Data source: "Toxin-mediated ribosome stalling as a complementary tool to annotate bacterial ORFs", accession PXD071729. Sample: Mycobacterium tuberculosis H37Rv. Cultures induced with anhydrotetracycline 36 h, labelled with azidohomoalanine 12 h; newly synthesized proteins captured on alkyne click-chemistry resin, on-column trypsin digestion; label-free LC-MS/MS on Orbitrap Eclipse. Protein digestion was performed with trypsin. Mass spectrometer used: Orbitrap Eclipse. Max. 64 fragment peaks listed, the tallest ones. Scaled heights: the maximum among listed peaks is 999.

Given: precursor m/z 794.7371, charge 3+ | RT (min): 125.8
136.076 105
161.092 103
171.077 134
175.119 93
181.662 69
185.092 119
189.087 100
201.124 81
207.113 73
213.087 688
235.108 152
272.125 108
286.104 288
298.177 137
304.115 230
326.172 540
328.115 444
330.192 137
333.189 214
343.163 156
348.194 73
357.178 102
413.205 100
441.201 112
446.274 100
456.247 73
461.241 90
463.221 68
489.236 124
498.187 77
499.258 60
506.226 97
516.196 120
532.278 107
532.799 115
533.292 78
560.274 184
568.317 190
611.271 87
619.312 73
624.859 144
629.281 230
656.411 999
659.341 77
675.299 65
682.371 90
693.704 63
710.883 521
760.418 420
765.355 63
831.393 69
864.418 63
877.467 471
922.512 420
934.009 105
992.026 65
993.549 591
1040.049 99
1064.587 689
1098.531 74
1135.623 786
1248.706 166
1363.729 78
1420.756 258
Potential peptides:
#1 TSDPDIYAVGDIAAAEHPLLGTR [99%]
Molecular formula: C104H164N28O36
Theoretical neutral mass: 2381.1863 Da
Precursor error: +1.3 ppm
Share of listed intensity explained: 88%
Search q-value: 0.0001
Observed mass: 2381.189 Da
Explained peaks:
175.119 → y1 +R
333.189 → y3 +GT
446.274 → y4 +L
656.411 → y6 +PL
922.512 → y8 +EH
993.549 → y9 +A
1064.587 → y10 +A
532.799 → y10++
1135.623 → y11 +A
568.317 → y11++
1248.706 → y12 +I
624.859 → y12++
1363.729 → y13 +D
682.371 → y13++
1420.756 → y14 +G
710.883 → y14++
760.418 → y15++ +V
877.467 → y17++ +YA
934.009 → y18++ +I
1040.049 → y20++ +PD
693.704 → y20+++
189.087 → b2 +TS
304.115 → b3 +D
516.196 → b5 +PD
629.281 → b6 +I
171.077 → b2-H2O
286.104 → b3-H2O
498.187 → b5-H2O
611.271 → b6-H2O
161.092 → a2
185.092 → DP-CO internal
207.113 → YA-CO internal
213.087 → DP internal
235.108 → YA internal
272.125 → VGD internal
326.172 → PDI internal
328.115 → DPD internal
343.163 → AVGD internal
348.194 → IYA internal
357.178 → GDIA internal
441.201 → DPDI internal
463.221 → DIYA internal
489.236 → PDIY internal
560.274 → PDIYA internal
659.341 → PDIYAV internal
136.076 → imm(Y)